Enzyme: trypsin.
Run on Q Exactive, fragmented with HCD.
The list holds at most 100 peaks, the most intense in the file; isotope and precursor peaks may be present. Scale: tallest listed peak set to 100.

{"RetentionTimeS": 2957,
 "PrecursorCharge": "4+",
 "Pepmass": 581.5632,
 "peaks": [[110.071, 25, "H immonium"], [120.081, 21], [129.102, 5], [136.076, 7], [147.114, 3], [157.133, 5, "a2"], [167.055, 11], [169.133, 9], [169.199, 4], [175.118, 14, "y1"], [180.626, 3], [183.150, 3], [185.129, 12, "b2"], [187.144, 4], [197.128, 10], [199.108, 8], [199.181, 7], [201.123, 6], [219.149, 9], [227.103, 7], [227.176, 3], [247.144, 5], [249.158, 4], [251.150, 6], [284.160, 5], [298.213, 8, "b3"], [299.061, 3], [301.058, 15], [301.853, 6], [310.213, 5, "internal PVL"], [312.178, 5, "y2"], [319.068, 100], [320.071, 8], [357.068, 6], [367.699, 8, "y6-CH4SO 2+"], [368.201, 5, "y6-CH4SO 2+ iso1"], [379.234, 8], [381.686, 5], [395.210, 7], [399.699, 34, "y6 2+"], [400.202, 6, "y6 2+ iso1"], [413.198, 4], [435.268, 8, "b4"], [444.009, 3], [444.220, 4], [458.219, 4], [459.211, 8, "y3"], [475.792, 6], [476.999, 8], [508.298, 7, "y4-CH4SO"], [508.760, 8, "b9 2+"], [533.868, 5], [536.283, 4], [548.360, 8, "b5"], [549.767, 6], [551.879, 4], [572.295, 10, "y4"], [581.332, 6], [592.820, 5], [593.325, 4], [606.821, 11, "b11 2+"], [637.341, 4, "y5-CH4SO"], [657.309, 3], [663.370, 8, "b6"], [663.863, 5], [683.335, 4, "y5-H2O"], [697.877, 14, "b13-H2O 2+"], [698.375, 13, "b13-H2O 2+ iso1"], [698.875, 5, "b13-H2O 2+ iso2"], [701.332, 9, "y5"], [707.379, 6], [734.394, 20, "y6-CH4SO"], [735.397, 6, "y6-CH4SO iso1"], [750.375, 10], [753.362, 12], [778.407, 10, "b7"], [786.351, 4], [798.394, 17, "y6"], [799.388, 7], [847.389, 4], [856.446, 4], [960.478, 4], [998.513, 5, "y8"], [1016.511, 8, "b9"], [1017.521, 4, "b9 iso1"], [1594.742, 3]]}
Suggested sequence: IAIHLN[Deamidated]DTHPVLSIPELM[Oxidation]HR - 95%
Mods: deamidation on N6 and oxidation on M18 | Calculated monoisotopic mass: 2322.2154 Da | Intensity explained: 43% | Cleavages seen: 15 of 19 | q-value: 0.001